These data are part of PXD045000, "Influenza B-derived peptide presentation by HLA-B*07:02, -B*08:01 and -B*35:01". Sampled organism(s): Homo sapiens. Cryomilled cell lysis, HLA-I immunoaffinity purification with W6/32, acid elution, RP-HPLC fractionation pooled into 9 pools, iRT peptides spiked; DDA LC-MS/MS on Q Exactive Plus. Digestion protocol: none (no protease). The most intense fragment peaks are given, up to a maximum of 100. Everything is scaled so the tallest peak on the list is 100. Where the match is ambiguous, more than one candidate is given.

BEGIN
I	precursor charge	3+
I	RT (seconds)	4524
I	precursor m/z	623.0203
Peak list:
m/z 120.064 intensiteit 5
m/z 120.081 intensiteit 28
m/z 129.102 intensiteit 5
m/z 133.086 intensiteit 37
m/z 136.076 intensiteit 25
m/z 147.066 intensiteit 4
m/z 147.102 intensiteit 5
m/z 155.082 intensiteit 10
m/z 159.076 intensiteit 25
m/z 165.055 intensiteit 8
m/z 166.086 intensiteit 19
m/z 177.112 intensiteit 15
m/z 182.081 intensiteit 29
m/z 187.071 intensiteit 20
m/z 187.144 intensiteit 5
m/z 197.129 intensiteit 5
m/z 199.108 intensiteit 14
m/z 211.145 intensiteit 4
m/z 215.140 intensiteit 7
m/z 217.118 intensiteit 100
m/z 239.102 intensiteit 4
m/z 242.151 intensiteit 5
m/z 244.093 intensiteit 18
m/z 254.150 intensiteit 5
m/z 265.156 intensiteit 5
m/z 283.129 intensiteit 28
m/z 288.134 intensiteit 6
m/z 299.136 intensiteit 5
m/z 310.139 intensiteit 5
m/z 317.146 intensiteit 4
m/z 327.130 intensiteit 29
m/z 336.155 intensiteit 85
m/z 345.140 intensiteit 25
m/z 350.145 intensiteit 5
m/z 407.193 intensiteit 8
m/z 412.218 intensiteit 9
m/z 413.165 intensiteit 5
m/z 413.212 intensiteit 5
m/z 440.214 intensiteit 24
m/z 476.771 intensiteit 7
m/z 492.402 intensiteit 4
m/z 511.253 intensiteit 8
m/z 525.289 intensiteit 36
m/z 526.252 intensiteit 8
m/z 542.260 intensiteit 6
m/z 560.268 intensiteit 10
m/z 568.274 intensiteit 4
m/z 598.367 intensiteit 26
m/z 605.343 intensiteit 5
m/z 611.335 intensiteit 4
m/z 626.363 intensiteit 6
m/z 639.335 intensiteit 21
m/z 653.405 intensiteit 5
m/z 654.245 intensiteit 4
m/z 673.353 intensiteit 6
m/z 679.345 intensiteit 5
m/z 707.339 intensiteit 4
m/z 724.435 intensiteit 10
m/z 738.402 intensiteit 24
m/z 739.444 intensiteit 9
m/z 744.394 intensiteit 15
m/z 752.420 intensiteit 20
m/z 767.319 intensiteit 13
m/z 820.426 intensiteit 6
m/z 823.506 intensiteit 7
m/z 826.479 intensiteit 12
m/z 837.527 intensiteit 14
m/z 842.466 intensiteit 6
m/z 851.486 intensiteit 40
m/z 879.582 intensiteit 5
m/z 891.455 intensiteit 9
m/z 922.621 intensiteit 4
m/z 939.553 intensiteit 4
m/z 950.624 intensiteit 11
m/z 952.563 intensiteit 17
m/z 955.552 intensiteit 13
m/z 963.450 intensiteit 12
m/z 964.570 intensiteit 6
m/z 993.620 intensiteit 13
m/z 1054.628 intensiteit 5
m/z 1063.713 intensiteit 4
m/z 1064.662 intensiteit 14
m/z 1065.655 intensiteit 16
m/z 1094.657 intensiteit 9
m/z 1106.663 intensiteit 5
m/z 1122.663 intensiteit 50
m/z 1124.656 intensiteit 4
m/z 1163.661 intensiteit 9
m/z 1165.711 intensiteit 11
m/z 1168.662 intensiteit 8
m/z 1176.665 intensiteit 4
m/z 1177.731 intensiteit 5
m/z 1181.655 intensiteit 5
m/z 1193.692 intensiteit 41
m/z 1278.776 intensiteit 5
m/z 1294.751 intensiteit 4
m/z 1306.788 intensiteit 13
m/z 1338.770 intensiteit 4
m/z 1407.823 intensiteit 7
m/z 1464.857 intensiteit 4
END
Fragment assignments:
217.12	y2+
327.13	b4-H2O+
345.14	b4+
159.08	a2+
440.21	b5-H2O+
187.07	b2+
244.09	b3+
199.11	y2-H2O+
955.55	y8+
1163.66	b12-H2O+
511.25	b6-H2O+
1168.66	y10+
1407.82	b14+
842.47	y7+
1181.66	b12+
1054.63	y9+
120.06	y1+
242.15	int(IAG)
317.15	a4+
1294.75	b13+
1338.77	y12+
568.27	b7-H2O+
Ranking: {"DAGTIAGLNVLRIINEPT": "99%"}
Molecular formula: C81H139N23O27
Calculated monoisotopic mass: 1866.0211 Da
Matched intensity: 26%
From protein: Heat shock cognate 71 kDa protein (HSPA8, P11142)
Species: Homo sapiens
Residues whose order the peaks leave open: D1-A2, I5-A6, G7-L8, N15-E16